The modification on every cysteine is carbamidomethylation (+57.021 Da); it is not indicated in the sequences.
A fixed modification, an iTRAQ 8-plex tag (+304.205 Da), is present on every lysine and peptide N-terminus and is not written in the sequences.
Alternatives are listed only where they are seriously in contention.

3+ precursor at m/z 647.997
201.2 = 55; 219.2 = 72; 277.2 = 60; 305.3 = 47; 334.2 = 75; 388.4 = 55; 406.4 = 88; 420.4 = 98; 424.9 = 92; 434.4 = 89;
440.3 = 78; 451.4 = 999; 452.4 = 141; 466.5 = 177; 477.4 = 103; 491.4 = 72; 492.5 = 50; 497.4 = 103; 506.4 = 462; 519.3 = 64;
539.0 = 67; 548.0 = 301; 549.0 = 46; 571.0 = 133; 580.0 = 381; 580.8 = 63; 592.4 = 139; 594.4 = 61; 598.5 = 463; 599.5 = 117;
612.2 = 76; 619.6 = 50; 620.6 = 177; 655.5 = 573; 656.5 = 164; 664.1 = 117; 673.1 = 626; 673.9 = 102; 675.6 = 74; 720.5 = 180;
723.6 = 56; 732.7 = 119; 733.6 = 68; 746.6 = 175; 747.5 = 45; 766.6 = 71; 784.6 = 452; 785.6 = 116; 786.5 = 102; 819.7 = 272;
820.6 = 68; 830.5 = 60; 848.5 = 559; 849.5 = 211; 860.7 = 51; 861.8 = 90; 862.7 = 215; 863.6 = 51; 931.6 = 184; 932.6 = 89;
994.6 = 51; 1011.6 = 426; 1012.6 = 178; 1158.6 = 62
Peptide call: TADQQYM(+15.99)EGFK - very high
Calculated mass: 1940.9763 Da
Bond coverage: 10 of 10
Protein: Hsp90 co-chaperone Cdc37 (Cdc37, Q63692)
Measured neutral mass: 1940.969 Da
Stretches of unproven order: none
Peak identities: y1 +K 451.4, y2 +F 598.5, y3 +G 655.5, y4 +E 784.6, y5 +M(+15.99) 931.6, y5++ 466.5, y6++ +Y 548.0, b1 +T 406.4, b2 +A 477.4, b3 +D 592.4, b4 +Q 720.5, b5 +Q 848.5, b5++ 424.9, b6 +Y 1011.6, b6++ 506.4, b7 +M(+15.99) 1158.6, b7++ 580.0, b9++ +EG 673.1, b10++ +F 746.6, y1-NH3 434.4, y4-H2O 766.6, y6-H2O++ 539.0, b5-H2O 830.5, b6-NH3 994.6, b6-H2O++ 497.4, b7-H2O++ 571.0, b9-H2O++ 664.1, y1 iso1 452.4, y2 iso1 599.5, y3 iso1 656.5, y4 iso1 785.6, b5 iso1 849.5, y5 iso1 932.6, b6 iso1 1012.6

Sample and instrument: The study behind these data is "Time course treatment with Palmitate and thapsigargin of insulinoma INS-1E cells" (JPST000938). Species: Rattus rattus. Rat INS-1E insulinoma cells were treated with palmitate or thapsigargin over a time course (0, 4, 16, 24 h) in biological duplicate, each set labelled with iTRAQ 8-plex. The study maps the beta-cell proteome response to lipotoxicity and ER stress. Conditions of this sample: material: INS-1E insulinoma cells; strain: INS-1E. Cleaved with trypsin. MS/MS on LTQ Orbitrap Velos, fragmentation by CID. Fragment tolerance: 0.5 m/z.